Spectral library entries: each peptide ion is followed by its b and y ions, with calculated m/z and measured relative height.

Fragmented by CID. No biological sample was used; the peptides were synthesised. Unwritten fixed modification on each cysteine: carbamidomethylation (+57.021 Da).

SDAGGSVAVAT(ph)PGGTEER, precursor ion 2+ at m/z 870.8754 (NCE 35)
274.103, 1 [b(3)] | 304.162, 4 [y(2)] |
331.125, 4 [b(4)] | 388.146, 3 [b(5)] |
433.204, 6 [y(3)] | 475.178, 2 [b(6)] |
534.252, 7 [y(4)] | 548.737, 2 [y(10)++] |
584.256, 4 [y(11)++] | 591.273, 6 [y(5)] |
633.790, 2 [y(12)++] | 645.284, 16 [b(8)] |
648.295, 13 [y(6)] | 677.306, 2 [y(13)++] |
705.817, 5 [y(14)++] | 734.327, 6 [y(15)++] |
744.352, 19 [b(9)] | 745.348, 100 [y(7)] |
769.846, 6 [y(16)++] | 815.389, 13 [b(10)] |
827.359, 12 [y(17)++] | 926.362, 29 [y(8)] |
996.403, 4 [b(11)] | 997.399, 67 [y(9)] |
1096.467, 29 [y(10)] | 1150.478, 3 [b(13)] |
1167.504, 39 [y(11)] | 1207.499, 3 [b(14)] |
1266.573, 8 [y(12)] | 1308.547, 1 [b(15)] |
1353.605, 3 [y(13)] | 1566.632, 2 [b(17)]

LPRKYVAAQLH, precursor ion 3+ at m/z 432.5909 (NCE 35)
156.077, 58 [y(1)] | 199.113, 7 [y(3)++] |
211.144, 7 [b(2)] | 234.632, 19 [y(4)++] |
248.174, 5 [b(4)++] | 269.161, 12 [y(2)] |
270.150, 5 [y(5)++] | 319.685, 8 [y(6)++] |
329.705, 31 [b(5)++] | 367.245, 10 [b(3)] |
379.240, 100 [b(6)++] | 397.219, 19 [y(3)] |
401.216, 27 [y(7)++] | 414.758, 90 [b(7)++] |
450.277, 14 [b(8)++] | 465.264, 5 [y(8)++] |
468.257, 46 [y(4)] | 495.340, 27 [b(4)] |
514.306, 25 [b(9)++] | 539.294, 95 [y(5)] |
543.314, 10 [y(9)++] | 570.848, 56 [b(10)++] |
591.841, 63 [y(10)++] | 638.362, 14 [y(6)] |
658.404, 12 [b(5)] | 757.472, 5 [b(6)] |
801.425, 2 [y(7)] | 1027.605, 2 [b(9)]

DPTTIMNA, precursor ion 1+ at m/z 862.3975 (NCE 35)
314.135, 1 [b(3)] | 335.138, 3 [y(3)] |
415.182, 6 [b(4)] | 448.222, 5 [y(4)] |
528.266, 46 [b(5)] | 549.270, 7 [y(5)] |
650.318, 4 [y(6)] | 659.307, 100 [b(6)] |
747.371, 7 [y(7)] | 773.350, 98 [b(7)]

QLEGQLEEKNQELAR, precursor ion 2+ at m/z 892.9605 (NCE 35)
359.240, 14 [y(3)] | 616.341, 14 [y(5)] |
707.868, 100 [y(12)++] | 730.384, 71 [y(6)] |
772.389, 57 [y(13)++] | 828.931, 14 [y(14)++] |
858.479, 71 [y(7)] | 987.522, 71 [y(8)] |
1116.564, 71 [y(9)] | 1229.648, 57 [y(10)] |
1414.729, 29 [y(12)] | 1543.771, 14 [y(13)]

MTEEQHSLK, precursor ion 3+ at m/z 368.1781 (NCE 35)
147.113, 1 [y(1)] | 233.095, 5 [b(2)] |
242.648, 1 [y(4)++] | 306.677, 4 [y(5)++] |
347.229, 15 [y(3)] | 362.138, 54 [b(3)] |
422.169, 2 [b(7)++] | 435.719, 17 [y(7)++] |
478.711, 7 [b(8)++] | 484.288, 2 [y(4)] |
486.243, 100 [y(8)++] | 491.181, 15 [b(4)]

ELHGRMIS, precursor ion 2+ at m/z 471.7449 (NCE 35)
219.134, 2 [y(2)] | 243.134, 3 [b(2)] |
350.682, 100 [y(6)++] | 362.682, 18 [b(6)++] |
380.193, 12 [b(3)] | 407.224, 12 [y(7)++] |
419.224, 65 [b(7)++] | 437.214, 3 [b(4)] |
563.297, 27 [y(5)] | 593.315, 2 [b(5)] |
700.356, 9 [y(6)] | 724.356, 8 [b(6)] |
837.440, 2 [b(7)]

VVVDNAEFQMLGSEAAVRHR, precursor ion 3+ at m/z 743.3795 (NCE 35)
677.854, 71 [y(12)++] | 751.388, 12 [y(13)++] |
815.910, 54 [y(14)++] | 851.428, 29 [y(15)++] |
908.450, 21 [y(16)++] | 965.963, 100 [y(17)++] |
1065.031, 8 [y(19)++]

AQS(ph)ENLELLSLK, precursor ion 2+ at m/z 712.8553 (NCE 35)
260.197, 17 [y(2)] | 347.229, 83 [y(3)] |
367.101, 19 [b(3)] | 408.265, 3 [y(7)++] |
460.313, 73 [y(4)] | 465.287, 6 [y(8)++] |
496.144, 13 [b(4)] | 529.808, 3 [y(9)++] |
573.397, 100 [y(5)] | 610.187, 52 [b(5)] |
613.307, 13 [y(10)++] | 677.337, 25 [y(11)++] |
702.440, 78 [y(6)] | 723.271, 15 [b(6)] |
815.524, 49 [y(7)] | 852.313, 19 [b(7)] |
929.567, 38 [y(8)] | 965.398, 19 [b(8)] |
1058.609, 36 [y(9)] | 1078.482, 20 [b(9)] |
1165.514, 5 [b(10)] | 1225.608, 45 [y(10)] |
1278.598, 13 [b(11)]

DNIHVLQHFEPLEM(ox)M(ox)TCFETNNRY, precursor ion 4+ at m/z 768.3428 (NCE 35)
334.162, 5 [y(5)++] | 338.182, 7 [y(2)] |
343.161, 3 [b(3)] | 368.858, 2 [b(9)+++] |
398.683, 3 [y(6)++] | 410.719, 2 [b(7)++] |
452.225, 22 [y(3)] | 472.217, 12 [y(7)++] |
479.249, 7 [b(8)++] | 480.220, 7 [b(4)] |
524.932, 3 [b(13)+++] | 552.783, 22 [b(9)++] |
566.268, 42 [y(4)] | 573.943, 23 [b(14)+++] |
579.289, 8 [b(5)] | 602.756, 7 [y(9)++] |
617.304, 68 [b(10)++] | 622.955, 68 [b(15)+++] |
656.638, 60 [b(16)+++] | 665.831, 10 [b(11)++] |
667.316, 92 [y(5)] | 676.274, 12 [y(10)++] |
692.373, 18 [b(6)] | 709.981, 28 [b(17)+++] |
722.373, 20 [b(12)++] | 749.792, 17 [y(11)++] |
750.980, 33 [y(17)+++] | 759.004, 22 [b(18)+++] |
786.894, 52 [b(13)++] | 793.666, 5 [y(18)+++] |
796.358, 97 [y(6)] | 802.018, 70 [b(19)+++] |
814.313, 7 [y(12)++] | 820.431, 10 [b(7)] |
831.361, 8 [y(19)+++] | 835.701, 52 [b(20)+++] |
860.412, 67 [b(14)++] | 864.384, 5 [y(20)+++] |
870.855, 5 [y(13)++] | 873.715, 25 [b(21)+++] |
911.730, 27 [b(22)+++] | 919.381, 8 [y(14)++] |
933.929, 50 [b(15)++] | 943.427, 72 [y(7)] |
947.765, 7 [y(22)+++] | 957.490, 13 [b(8)] |
963.763, 100 [b(23)+++] | 983.903, 5 [y(15)++] |
984.453, 47 [b(16)++] | 985.779, 20 [y(23)+++] |
1057.437, 3 [y(16)++] | 1064.469, 63 [b(17)++] |
1103.458, 23 [y(8)] | 1104.558, 17 [b(9)] |
1125.966, 2 [y(17)++] | 1138.003, 25 [b(18)++] |
1202.524, 17 [b(19)++] | 1204.505, 8 [y(9)] |
1233.601, 8 [b(10)]

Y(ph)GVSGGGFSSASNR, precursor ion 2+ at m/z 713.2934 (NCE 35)
289.162, 4 [y(2)] | 301.058, 12 [b(2)] |
376.194, 22 [y(3)] | 384.685, 3 [y(7)++] |
400.127, 15 [b(3)] | 413.196, 3 [y(8)++] |
441.707, 2 [y(9)++] | 447.231, 22 [y(4)] |
470.218, 8 [y(10)++] | 487.159, 19 [b(4)] |
513.734, 9 [y(11)++] | 534.263, 27 [y(5)] |
544.180, 13 [b(5)] | 563.268, 22 [y(12)++] |
591.779, 7 [y(13)++] | 601.202, 14 [b(6)] |
621.295, 100 [y(6)] | 658.223, 12 [b(7)] |
768.363, 15 [y(7)] | 805.292, 12 [b(8)] |
825.385, 14 [y(8)] | 882.406, 33 [y(9)] |
892.324, 9 [b(9)] | 939.428, 41 [y(10)] |
979.356, 3 [b(10)] | 1026.460, 62 [y(11)] |
1050.393, 7 [b(11)] | 1125.528, 2 [y(12)] |
1137.425, 2 [b(12)] | 1182.550, 2 [y(13)] |
1251.468, 8 [b(13)]

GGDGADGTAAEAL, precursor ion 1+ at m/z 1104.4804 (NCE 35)
473.163, 5 [b(6)] | 474.256, 1 [y(5)] |
575.304, 3 [y(6)] | 631.232, 6 [b(8)] |
632.325, 10 [y(7)] | 702.269, 10 [b(9)] |
747.352, 8 [y(8)] | 773.306, 21 [b(10)] |
818.389, 2 [y(9)] | 875.411, 5 [y(10)] |
902.349, 66 [b(11)] | 973.386, 100 [b(12)] |
990.437, 4 [y(11)]